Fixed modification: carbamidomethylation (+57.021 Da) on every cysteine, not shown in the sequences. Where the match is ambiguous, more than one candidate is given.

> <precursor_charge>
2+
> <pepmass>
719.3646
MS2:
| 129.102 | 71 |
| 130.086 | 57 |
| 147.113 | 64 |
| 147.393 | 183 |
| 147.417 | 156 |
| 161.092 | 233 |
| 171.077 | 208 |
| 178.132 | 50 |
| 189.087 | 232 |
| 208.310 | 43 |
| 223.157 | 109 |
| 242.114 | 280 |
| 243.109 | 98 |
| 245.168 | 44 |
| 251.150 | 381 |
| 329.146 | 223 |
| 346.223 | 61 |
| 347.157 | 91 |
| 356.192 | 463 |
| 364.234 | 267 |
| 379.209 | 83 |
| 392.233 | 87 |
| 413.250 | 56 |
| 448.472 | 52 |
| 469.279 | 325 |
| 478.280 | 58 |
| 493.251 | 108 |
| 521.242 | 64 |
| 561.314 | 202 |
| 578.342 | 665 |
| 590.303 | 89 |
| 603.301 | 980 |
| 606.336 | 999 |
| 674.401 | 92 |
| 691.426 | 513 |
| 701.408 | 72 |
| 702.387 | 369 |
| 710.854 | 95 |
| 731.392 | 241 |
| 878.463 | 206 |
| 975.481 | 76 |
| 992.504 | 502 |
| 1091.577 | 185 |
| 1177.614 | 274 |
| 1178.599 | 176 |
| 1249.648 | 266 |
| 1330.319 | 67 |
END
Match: TSASVNFKPETEK
Estimated confidence: very high, 99%
PTMs: none
Monoisotopic mass: 1436.7147 Da
Precursor error: -0.1 ppm
Matched intensity: 41%
Cleavages seen: 8 of 12
Source protein: ABC-type glutathione-S-conjugate transporter (LOC113497341, A0A7E5VWF1)
Organism: Trichoplusia ni
Identified fragments:
y_1: 147.113
y_5: 603.301
y_6: 731.392
y_7: 878.463
y_8: 992.504
y_9: 1091.577
y_10: 1178.599
y_11: 1249.648
b_2: 189.087
b_4: 347.157
y_1-H2O: 129.102
y_1-NH3: 130.086
y_8-NH3: 975.481
b_2-H2O: 171.077
b_3-H2O: 242.114
b_4-H2O: 329.146
a_2: 161.092
p-NH3²⁺: 710.854

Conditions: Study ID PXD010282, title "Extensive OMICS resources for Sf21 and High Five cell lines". Organisms in this study: Spodoptera frugiperda and Trichoplusia ni. Enzymatic digestion was performed using trypsin. Fragments with a clear isotope pattern were recalculated as singly charged ions.